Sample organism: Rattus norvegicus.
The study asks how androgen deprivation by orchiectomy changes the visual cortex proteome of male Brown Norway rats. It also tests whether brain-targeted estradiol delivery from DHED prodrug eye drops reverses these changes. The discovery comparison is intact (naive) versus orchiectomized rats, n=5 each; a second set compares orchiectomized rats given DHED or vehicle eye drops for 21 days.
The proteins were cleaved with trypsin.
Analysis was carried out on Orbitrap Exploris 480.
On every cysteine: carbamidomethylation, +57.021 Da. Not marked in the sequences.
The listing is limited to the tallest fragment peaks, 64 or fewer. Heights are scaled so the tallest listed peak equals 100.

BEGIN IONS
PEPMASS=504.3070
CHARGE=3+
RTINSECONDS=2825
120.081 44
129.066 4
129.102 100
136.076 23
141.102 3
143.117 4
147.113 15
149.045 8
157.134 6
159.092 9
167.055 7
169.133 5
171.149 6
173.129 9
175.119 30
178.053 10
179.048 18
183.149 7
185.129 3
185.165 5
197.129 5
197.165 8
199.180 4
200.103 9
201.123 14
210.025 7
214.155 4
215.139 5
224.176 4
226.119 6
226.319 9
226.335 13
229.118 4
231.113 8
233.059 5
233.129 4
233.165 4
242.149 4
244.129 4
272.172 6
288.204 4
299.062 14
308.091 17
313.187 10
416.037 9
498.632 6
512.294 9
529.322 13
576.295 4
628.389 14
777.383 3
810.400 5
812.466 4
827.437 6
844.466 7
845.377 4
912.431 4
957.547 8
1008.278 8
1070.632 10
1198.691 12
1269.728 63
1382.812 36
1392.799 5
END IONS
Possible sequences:
- KLAQLLSEVPTRR | 99%
Modifications: none
Elemental formula: C66H119N21O19
Mass error: +0.0 ppm
Share of listed intensity explained: 32%
Backbone bonds with an ion: 9 of 12
Neutral mass: 1509.899 Da
Order not shown by the fragments: S7-E8, P10-R12
Matched peaks:
175.119: y1
224.176: b2-H2O
313.187: int. LAQ
498.632: p-NH3+++
512.294: y4-NH3
529.322: y4
628.389: y5
827.437: y7-NH3
844.466: y7
957.547: y8
1070.632: y9
1198.691: y10
1269.728: y11
1382.812: y12